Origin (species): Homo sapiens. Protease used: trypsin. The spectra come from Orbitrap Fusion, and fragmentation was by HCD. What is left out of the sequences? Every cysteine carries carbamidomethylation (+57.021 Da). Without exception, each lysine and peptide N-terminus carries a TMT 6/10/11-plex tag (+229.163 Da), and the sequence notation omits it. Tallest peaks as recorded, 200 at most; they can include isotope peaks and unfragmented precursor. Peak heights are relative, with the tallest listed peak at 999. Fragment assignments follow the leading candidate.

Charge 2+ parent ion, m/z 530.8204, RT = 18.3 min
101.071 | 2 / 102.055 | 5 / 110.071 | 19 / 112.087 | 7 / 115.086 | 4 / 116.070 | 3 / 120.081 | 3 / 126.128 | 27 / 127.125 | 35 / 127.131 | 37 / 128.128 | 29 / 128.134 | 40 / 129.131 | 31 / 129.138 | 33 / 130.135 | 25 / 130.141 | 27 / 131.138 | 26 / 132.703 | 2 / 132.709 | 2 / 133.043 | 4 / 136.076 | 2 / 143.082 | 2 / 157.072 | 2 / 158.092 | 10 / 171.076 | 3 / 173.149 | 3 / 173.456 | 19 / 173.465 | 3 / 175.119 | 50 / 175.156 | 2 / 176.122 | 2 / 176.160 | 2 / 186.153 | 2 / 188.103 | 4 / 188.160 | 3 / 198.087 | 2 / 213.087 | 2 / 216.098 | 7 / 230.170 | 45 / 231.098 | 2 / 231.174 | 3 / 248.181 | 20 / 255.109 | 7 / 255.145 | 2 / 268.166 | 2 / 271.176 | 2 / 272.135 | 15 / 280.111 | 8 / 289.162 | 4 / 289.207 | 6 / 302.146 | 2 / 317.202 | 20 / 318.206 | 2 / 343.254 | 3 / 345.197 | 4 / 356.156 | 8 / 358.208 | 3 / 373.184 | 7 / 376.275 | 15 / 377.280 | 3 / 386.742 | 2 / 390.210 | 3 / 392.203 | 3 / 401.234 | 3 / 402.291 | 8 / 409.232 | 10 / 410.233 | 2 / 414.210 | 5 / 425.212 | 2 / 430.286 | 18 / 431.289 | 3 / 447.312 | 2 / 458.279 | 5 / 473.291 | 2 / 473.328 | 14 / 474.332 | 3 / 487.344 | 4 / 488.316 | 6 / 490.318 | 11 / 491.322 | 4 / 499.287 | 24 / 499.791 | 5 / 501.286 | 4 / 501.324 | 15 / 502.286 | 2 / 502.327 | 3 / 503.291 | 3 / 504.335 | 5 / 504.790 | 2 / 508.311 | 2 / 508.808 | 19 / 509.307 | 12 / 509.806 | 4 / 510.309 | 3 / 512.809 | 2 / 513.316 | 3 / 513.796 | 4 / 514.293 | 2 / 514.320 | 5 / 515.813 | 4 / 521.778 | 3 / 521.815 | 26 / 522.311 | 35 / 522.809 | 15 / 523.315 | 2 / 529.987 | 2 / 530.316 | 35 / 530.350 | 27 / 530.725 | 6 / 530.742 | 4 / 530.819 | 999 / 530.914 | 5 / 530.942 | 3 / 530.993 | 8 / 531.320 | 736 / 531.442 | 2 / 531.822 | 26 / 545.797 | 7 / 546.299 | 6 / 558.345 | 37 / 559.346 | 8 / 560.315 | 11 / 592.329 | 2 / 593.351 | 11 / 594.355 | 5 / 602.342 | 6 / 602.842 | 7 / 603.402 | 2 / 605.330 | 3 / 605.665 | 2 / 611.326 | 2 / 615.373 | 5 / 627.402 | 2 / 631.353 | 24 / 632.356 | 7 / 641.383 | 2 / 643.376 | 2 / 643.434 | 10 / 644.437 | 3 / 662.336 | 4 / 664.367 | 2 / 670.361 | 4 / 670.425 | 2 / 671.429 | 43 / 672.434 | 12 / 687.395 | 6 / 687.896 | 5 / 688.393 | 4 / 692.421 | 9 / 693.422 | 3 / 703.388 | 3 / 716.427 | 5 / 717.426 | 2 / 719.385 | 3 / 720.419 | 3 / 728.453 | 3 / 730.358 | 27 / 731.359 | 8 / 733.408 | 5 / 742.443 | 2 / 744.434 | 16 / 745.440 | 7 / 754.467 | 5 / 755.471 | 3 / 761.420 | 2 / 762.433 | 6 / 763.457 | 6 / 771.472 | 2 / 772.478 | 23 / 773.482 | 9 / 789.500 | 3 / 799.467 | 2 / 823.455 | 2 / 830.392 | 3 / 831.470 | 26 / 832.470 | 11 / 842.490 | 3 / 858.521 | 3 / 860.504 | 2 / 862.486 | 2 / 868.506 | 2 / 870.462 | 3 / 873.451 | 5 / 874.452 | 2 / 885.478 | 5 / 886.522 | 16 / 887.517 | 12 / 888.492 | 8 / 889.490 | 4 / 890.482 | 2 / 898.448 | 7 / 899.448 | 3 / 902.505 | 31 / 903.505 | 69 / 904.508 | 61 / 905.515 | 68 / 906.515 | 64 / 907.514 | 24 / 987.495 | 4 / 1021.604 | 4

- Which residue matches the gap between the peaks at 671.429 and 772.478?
  The gap amounts to 101.049; the matching residue is threonine (T) at residue mass 101.048.

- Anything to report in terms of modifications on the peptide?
  No reportable modification.

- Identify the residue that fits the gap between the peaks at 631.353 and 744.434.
  The separation is 113.081, consistent with leucine or isoleucine (L/I) at residue mass 113.084.

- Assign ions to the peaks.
  175.119 y1 +R, 289.162 y2 +N, 390.210 y3 +T, 503.291 y4 +L, 560.315 y5 +G, 631.353 y6 +A, 744.434 y7 +I, 317.202 b1 +S, 430.286 b2 +I, 501.324 b3 +A, 558.345 b4 +G, 671.429 b5 +L, 772.478 b6 +T, 886.522 b7 +N, 158.092 y1-17, 272.135 y2-17, 373.184 y3-17, 754.467 b6-18, 868.506 b7-18, 289.207 a1, 402.291 a2, 473.328 a3, 530.350 a4, 643.434 a5, 858.521 a7, 521.815 parent-18(2+), 522.311 parent-17(2+), 530.819 parent(2+), 112.087 imm R-17, 230.170 tag ion, 126.128 reporter, 127.125 reporter, 127.131 reporter, 128.128 reporter, 128.134 reporter, 129.131 reporter, 129.138 reporter, 130.135 reporter, 130.141 reporter, 131.138 reporter, 176.122 y1 iso1, 231.174 tag ion iso1, 318.206 b1 iso1, 431.289 b2 iso1, 474.332 a3 iso1, 502.327 b3 iso1, 522.809 parent-17(2+) iso1, 523.315 parent-17(2+) iso2, 559.346 b4 iso1, 632.356 y6 iso1, 644.437 a5 iso1, 672.434 b5 iso1, 745.440 y7 iso1, 755.471 b6-18 iso1, 773.482 b6 iso1, 887.517 b7 iso1

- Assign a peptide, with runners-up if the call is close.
  SIAGLTNR
Posterior probability: 0.99

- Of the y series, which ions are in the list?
  y1, y2, y3, y4, y5, y6 and y7.

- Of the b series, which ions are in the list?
  b1, b2, b3, b4, b5, b6 and b7.

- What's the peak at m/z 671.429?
  Peak at m/z 671.429, assigned b5: the first 5 residues (SIAGL), charge 1+.